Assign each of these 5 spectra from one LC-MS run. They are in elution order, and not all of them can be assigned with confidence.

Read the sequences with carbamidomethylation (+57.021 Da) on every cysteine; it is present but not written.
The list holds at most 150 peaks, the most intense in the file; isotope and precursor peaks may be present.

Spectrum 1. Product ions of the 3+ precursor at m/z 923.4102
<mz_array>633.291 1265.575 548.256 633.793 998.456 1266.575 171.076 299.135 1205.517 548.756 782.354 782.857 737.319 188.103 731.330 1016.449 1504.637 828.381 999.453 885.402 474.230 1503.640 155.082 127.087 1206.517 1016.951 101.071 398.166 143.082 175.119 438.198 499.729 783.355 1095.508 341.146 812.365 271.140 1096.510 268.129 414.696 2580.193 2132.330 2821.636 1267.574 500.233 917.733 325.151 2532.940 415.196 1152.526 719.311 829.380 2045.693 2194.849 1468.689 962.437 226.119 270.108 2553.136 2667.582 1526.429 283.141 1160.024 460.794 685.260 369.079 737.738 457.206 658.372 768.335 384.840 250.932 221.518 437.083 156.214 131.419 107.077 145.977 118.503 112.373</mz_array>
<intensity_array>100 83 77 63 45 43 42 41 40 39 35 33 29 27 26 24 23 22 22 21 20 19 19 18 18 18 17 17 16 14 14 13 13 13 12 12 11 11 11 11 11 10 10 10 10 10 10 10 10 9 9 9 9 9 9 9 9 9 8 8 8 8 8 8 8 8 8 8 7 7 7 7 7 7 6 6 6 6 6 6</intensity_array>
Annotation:
| m/z | ion |
|---|---|
| 175.12 | y1 |
| 474.23 | y4 |
| 731.33 | y7 |
| 828.38 | y8 |
| 414.70 | y8++ |
| 885.40 | y9 |
| 998.46 | y10 |
| 499.73 | y10++ |
| 1095.51 | y11 |
| 548.26 | y11++ |
| 1152.53 | y12 |
| 1265.58 | y13 |
| 633.29 | y13++ |
| 782.35 | y16++ |
| 1016.45 | y22++ |
| 155.08 | b2 |
| 283.14 | b3 |
| 737.32 | b8 |
| 962.44 | b11 |
| 1205.52 | b14 |
| 1503.64 | b17 |
| 457.21 | y4-NH3 |
| 719.31 | b8-H2O |
| 127.09 | a2 |
| 917.73 | precursor-NH3+++ |
| 143.08 | int. P[Oxidation]G-CO |
| 171.08 | int. P[Oxidation]G |
| 226.12 | int. PQ |
| 268.13 | int. P[Oxidation]GP |
| 270.11 | int. GPD |
| 299.14 | int. P[Oxidation]GQ |
| 325.15 | int. GPP[Oxidation]G |
| 341.15 | int. PGAD |
| 398.17 | int. QGPD |
| 438.20 | int. P[Oxidation]GPP[Oxidation]G |
| 101.07 | imm(Q) |
| 415.20 | y8++ iso1 |
| 500.23 | y10++ iso1 |
| 548.76 | y11++ iso1 |
| 633.79 | y13++ iso1 |
| 782.86 | y16++ iso1 |
| 783.36 | y16++ iso2 |
| 829.38 | y8 iso1 |
| 999.45 | y10 iso1 |
| 1016.95 | y22++ iso1 |
| 1096.51 | y11 iso1 |
| 1206.52 | b14 iso1 |
| 1266.58 | y13 iso1 |
| 1267.57 | y13 iso2 |
| 1504.64 | b17 iso1 |
Candidate: GPQGPDGQPGADGAP[Oxidation]GQP[Oxidation]GPP[Oxidation]GPP[Oxidation]GSP[Oxidation]GER (confidence 40%); or anything else (confidence 60%)

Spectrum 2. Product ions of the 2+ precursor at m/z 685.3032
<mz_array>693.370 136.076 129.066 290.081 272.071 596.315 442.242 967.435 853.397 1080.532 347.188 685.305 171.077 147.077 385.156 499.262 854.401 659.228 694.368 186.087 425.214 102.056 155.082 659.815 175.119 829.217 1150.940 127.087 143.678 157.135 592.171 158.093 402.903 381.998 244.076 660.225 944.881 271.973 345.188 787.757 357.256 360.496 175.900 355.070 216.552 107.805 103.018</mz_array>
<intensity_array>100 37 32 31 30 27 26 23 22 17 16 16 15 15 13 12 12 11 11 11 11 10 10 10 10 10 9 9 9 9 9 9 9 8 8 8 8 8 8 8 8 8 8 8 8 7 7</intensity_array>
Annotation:
| m/z | ion |
|---|---|
| 175.12 | y1 |
| 345.19 | y3 |
| 442.24 | y4 |
| 499.26 | y5 |
| 596.32 | y6 |
| 693.37 | y7 |
| 347.19 | y7++ |
| 853.40 | y8 |
| 967.44 | y9 |
| 1080.53 | y10 |
| 290.08 | b2 |
| 158.09 | y1-NH3 |
| 425.21 | y4-NH3 |
| 272.07 | b2-H2O |
| 385.16 | b3-H2O |
| 659.23 | b5-H2O |
| 102.06 | a1 |
| 685.31 | precursor++ |
| 127.09 | int. PG-CO |
| 155.08 | int. PG |
| 171.08 | int. P[Oxidation]G |
| 694.37 | y7 iso1 |
| 854.40 | y8 iso1 |
Candidate: ECINCPPGPP[Oxidation]GR (confidence 75%); or anything else (confidence 25%)

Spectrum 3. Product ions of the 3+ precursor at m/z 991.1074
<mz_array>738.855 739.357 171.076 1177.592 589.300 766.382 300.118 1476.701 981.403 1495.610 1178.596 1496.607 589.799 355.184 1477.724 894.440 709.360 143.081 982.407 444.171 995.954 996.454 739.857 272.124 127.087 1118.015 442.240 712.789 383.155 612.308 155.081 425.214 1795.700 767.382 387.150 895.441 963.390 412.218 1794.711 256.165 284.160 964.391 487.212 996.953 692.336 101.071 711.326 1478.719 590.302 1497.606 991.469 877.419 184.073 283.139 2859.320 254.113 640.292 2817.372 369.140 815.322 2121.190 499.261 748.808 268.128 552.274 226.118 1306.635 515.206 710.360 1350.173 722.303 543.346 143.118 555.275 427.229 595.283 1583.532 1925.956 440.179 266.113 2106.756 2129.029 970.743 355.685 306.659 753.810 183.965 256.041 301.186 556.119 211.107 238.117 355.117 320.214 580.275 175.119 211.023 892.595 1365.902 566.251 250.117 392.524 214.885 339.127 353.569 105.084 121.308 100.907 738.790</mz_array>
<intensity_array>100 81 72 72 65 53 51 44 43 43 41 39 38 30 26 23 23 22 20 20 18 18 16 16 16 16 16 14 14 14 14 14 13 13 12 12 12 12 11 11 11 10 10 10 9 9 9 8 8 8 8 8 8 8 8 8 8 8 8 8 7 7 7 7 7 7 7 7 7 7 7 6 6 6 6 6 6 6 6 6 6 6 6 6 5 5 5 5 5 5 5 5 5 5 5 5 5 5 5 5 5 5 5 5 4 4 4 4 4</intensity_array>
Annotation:
| m/z | ion |
|---|---|
| 175.12 | y1 |
| 442.24 | y4 |
| 499.26 | y5 |
| 612.31 | y6 |
| 306.66 | y6++ |
| 709.36 | y7 |
| 355.18 | y7++ |
| 766.38 | y8 |
| 894.44 | y9 |
| 1177.59 | y12 |
| 589.30 | y12++ |
| 1306.64 | y13 |
| 1476.70 | y15 |
| 738.86 | y15++ |
| 995.95 | y21++ |
| 155.08 | b2 |
| 283.14 | b3 |
| 722.30 | b8 |
| 981.40 | b11 |
| 1495.61 | b17 |
| 1794.71 | b20 |
| 425.21 | y4-NH3 |
| 595.28 | y6-NH3 |
| 692.34 | y7-NH3 |
| 877.42 | y9-NH3 |
| 266.11 | b3-NH3 |
| 963.39 | b11-H2O |
| 127.09 | a2 |
| 143.08 | int. GP[Oxidation]-CO |
| 171.08 | int. GP[Oxidation] |
| 211.11 | int. P[Oxidation]P |
| 226.12 | int. PQ |
| 254.11 | int. P[Oxidation]GT-H2O |
| 268.13 | int. GP[Oxidation]P |
| 272.12 | int. P[Oxidation]GT |
| 284.16 | int. P[Oxidation]GI |
| 300.12 | int. P[Oxidation]GE |
| 383.16 | int. P[Oxidation]PGD |
| 387.15 | int. P[Oxidation]GTD |
| 412.22 | int. P[Oxidation]GIQ |
| 444.17 | int. P[Oxidation]GTDG |
| 515.21 | int. P[Oxidation]GTDGA |
| 101.07 | imm(Q) |
| 355.69 | y7++ iso1 |
| 589.80 | y12++ iso1 |
| 590.30 | y12++ iso2 |
| 710.36 | y7 iso1 |
| 739.36 | y15++ iso1 |
| 739.86 | y15++ iso2 |
| 767.38 | y8 iso1 |
| 895.44 | y9 iso1 |
| 964.39 | b11-H2O iso1 |
| 982.41 | b11 iso1 |
| 996.45 | y21++ iso1 |
| 996.95 | y21++ iso2 |
| 1178.60 | y12 iso1 |
| 1496.61 | b17 iso1 |
| 1497.61 | b17 iso2 |
| 1795.70 | b20 iso1 |
Candidate: GPQGP[Oxidation]PGDAGMP[Oxidation]GTDGAP[Oxidation]GEP[Oxidation]GIQGPP[Oxidation]GPP[Oxidation]GR (confidence 20%); or GPQGPP[Oxidation]GDAGMP[Oxidation]GTDGAP[Oxidation]GEP[Oxidation]GIQGPP[Oxidation]GP[Oxidation]PGR (confidence 20%); or anything else (confidence 60%)

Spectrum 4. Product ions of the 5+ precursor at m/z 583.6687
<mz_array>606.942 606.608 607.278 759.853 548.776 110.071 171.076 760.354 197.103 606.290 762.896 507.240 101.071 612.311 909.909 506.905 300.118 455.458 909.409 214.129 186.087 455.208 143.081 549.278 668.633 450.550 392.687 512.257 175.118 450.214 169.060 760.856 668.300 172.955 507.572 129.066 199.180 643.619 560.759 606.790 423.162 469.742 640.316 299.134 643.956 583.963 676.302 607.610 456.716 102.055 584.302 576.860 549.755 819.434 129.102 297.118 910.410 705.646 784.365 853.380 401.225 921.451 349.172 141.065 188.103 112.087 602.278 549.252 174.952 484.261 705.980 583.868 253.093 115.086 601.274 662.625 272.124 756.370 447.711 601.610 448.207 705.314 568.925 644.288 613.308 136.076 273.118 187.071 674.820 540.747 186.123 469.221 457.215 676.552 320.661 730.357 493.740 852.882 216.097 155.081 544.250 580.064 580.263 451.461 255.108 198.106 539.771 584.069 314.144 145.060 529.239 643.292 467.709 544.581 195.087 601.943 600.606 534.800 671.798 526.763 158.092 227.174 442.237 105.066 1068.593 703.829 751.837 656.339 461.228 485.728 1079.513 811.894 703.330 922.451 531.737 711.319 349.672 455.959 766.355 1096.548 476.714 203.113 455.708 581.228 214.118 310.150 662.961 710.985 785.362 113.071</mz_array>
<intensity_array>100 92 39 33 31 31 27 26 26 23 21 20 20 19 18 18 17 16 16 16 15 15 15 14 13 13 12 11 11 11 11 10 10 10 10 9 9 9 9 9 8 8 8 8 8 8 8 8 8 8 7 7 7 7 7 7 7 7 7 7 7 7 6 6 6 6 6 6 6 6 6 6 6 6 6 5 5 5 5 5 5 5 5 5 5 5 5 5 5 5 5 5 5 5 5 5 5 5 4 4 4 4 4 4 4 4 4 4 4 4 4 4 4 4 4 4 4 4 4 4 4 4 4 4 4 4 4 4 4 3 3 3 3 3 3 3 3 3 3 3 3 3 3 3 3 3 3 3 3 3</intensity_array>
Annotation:
| m/z | ion |
|---|---|
| 175.12 | y1 |
| 442.24 | y4 |
| 612.31 | y6 |
| 469.74 | y9++ |
| 1096.55 | y11 |
| 548.78 | y11++ |
| 606.29 | y12++ |
| 674.82 | y13++ |
| 450.21 | y13+++ |
| 703.33 | y14++ |
| 469.22 | y14+++ |
| 759.85 | y15++ |
| 506.91 | y15+++ |
| 852.88 | y17++ |
| 568.93 | y17+++ |
| 909.41 | y18++ |
| 606.61 | y18+++ |
| 668.30 | y20+++ |
| 710.99 | y21+++ |
| 214.13 | b2 |
| 512.26 | b5 |
| 640.32 | b6 |
| 320.66 | b6++ |
| 349.17 | b7++ |
| 784.37 | b8 |
| 392.69 | b8++ |
| 456.72 | b9++ |
| 549.25 | b11++ |
| 158.09 | y1-NH3 |
| 921.45 | y9-NH3 |
| 461.23 | y9-NH3++ |
| 539.77 | y11-H2O++ |
| 197.10 | b2-NH3 |
| 310.15 | b3-NH3 |
| 766.36 | b8-H2O |
| 447.71 | b9-H2O++ |
| 448.21 | b9-NH3++ |
| 476.71 | b10-NH3++ |
| 540.75 | b11-NH3++ |
| 484.26 | a5 |
| 756.37 | a8 |
| 580.06 | precursor-H2O^5 |
| 580.26 | precursor-NH3^5 |
| 143.08 | int. P[Oxidation]G-CO |
| 145.06 | int. GS |
| 155.08 | int. GP |
| 169.06 | int. GE-H2O |
| 171.08 | int. P[Oxidation]G |
| 186.09 | int. GQ |
| 187.07 | int. GE |
| 188.10 | int. SQ-CO |
| 195.09 | int. GH |
| 216.10 | int. SQ |
| 253.09 | int. HD |
| 255.11 | int. QGS-H2O |
| 272.12 | int. GTP[Oxidation] |
| 273.12 | int. QGS |
| 299.13 | int. P[Oxidation]GQ |
| 300.12 | int. P[Oxidation]GE |
| 314.14 | int. GQQ |
| 423.16 | int. P[Oxidation]GHD |
| 581.23 | int. P[Oxidation]GHDGT |
| 101.07 | imm(Q) |
| 102.06 | imm(E) |
| 110.07 | imm(H) |
| 112.09 | imm(R-NH3) |
| 198.11 | b2-NH3 iso1 |
| 349.67 | b7++ iso1 |
| 450.55 | y13+++ iso1 |
| 457.22 | b9++ iso1 |
| 507.24 | y15+++ iso1 |
| 507.57 | y15+++ iso2 |
| 549.28 | y11++ iso1 |
| 549.76 | b11++ iso1 |
| 606.79 | y12++ iso1 |
| 606.94 | y18+++ iso1 |
| 607.28 | y18+++ iso2 |
| 607.61 | y18+++ iso3 |
| 668.63 | y20+++ iso1 |
| 703.83 | y14++ iso1 |
| 711.32 | y21+++ iso1 |
| 760.35 | y15++ iso1 |
| 760.86 | y15++ iso2 |
| 785.36 | b8 iso1 |
| 853.38 | y17++ iso1 |
| 909.91 | y18++ iso1 |
| 910.41 | y18++ iso2 |
| 922.45 | y9-NH3 iso1 |
Candidate: GRP[Oxidation]GQQGSQGQP[Oxidation]GEP[Oxidation]GHDGTP[Oxidation]GRP[Oxidation]GPP[Oxidation]GR (confidence 70%); or anything else (confidence 30%)

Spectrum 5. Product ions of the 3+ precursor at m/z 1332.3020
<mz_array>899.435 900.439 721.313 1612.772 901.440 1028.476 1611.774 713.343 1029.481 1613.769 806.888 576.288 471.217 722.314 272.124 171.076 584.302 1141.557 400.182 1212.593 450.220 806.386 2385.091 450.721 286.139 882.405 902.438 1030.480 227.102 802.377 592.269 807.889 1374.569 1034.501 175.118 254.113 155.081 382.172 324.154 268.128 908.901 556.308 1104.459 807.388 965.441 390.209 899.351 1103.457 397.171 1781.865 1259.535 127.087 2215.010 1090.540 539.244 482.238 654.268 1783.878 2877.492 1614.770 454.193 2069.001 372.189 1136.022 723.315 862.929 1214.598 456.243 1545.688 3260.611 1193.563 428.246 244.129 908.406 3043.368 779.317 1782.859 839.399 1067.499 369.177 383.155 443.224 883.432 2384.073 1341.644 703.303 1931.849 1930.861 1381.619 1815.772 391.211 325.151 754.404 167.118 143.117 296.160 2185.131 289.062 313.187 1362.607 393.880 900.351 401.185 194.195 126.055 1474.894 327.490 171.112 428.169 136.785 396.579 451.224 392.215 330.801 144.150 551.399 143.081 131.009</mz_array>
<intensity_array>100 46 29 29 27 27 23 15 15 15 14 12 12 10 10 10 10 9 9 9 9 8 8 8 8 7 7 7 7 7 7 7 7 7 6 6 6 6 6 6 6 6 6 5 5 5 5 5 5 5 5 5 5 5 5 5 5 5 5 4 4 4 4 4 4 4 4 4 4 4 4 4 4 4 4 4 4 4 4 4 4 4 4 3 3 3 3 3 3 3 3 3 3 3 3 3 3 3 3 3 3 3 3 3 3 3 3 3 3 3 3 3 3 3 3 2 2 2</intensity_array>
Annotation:
| m/z | ion |
|---|---|
| 175.12 | y1 |
| 390.21 | y3 |
| 576.29 | y4 |
| 802.38 | y6 |
| 899.44 | y7 |
| 450.22 | y7++ |
| 1028.48 | y8 |
| 1141.56 | y9 |
| 1212.59 | y10 |
| 1611.77 | y14 |
| 806.39 | y14++ |
| 862.93 | y15++ |
| 1781.87 | y16 |
| 1090.54 | y20++ |
| 171.08 | b2 |
| 268.13 | b3 |
| 325.15 | b4 |
| 592.27 | b7 |
| 721.31 | b8 |
| 1103.46 | b12 |
| 1259.54 | b14 |
| 1374.57 | b15 |
| 1815.77 | b20 |
| 2384.07 | b26 |
| 882.41 | y7-NH3 |
| 703.30 | b8-H2O |
| 143.08 | a2 |
| 127.09 | int. PG-CO |
| 143.12 | int. GI-CO |
| 155.08 | int. PG |
| 171.11 | int. GI |
| 227.10 | int. EP |
| 272.12 | int. DGV |
| 286.14 | int. DGI |
| 313.19 | int. QAI |
| 324.15 | int. EPP |
| 369.18 | int. PDGV |
| 383.16 | int. P[Oxidation]GPD |
| 397.17 | int. PP[Oxidation]GE |
| 400.18 | int. P[Oxidation]GTQ |
| 471.22 | int. P[Oxidation]GTQA |
| 539.24 | int. P[Oxidation]GPDGV |
| 584.30 | int. P[Oxidation]GTQAI |
| 401.19 | int. P[Oxidation]GTQ iso1 |
| 450.72 | y7++ iso1 |
| 451.22 | y7++ iso2 |
| 722.31 | b8 iso1 |
| 723.32 | b8 iso2 |
| 806.89 | y14++ iso1 |
| 807.39 | y14++ iso2 |
| 807.89 | y14++ iso3 |
| 900.44 | y7 iso1 |
| 901.44 | y7 iso2 |
| 902.44 | y7 iso3 |
| 1029.48 | y8 iso1 |
| 1030.48 | y8 iso2 |
| 1104.46 | b12 iso1 |
| 1612.77 | y14 iso1 |
| 1613.77 | y14 iso2 |
| 1614.77 | y14 iso3 |
| 1782.86 | y16 iso1 |
| 2385.09 | b26 iso1 |
Candidate: GP[Oxidation]PGPP[Oxidation]GEP[Oxidation]GPDGVDGIDGVIGDIGLP[Oxidation]GTQAIEPPEWSQR (confidence 35%); or GPP[Oxidation]GP[Oxidation]PGEP[Oxidation]GPDGVDGIDGVIGDIGLP[Oxidation]GTQAIEPPEWSQR (confidence 35%); or anything else (confidence 30%)

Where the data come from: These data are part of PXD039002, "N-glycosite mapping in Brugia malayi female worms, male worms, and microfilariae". Organism: Brugia malayi. Conditions of this sample: material: whole worms; time: adult male; treatment: PNGase F deglycosylation in 18O water; extract: total tryptic peptides (no enrichment). Proteolysis was carried out with trypsin. Acquisition instrument: Q Exactive.